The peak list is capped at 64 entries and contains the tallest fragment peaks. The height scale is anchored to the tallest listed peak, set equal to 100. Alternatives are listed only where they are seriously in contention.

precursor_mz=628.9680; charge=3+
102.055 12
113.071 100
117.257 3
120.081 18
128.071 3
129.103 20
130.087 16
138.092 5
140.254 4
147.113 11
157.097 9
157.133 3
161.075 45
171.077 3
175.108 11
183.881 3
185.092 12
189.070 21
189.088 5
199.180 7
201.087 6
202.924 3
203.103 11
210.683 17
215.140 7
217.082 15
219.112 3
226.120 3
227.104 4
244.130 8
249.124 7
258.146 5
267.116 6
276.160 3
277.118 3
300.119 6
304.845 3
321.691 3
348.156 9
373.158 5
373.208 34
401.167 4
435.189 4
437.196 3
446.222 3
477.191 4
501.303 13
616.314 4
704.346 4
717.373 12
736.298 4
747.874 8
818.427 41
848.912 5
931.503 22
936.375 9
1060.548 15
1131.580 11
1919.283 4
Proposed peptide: unassigned

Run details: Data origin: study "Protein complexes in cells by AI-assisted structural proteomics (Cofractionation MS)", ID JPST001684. Material from Bacillus subtilis subsp. subtilis str. 168 was analysed. Sample details: strain: 168. Digestion of the proteins employed trypsin. Instrument used: Q Exactive.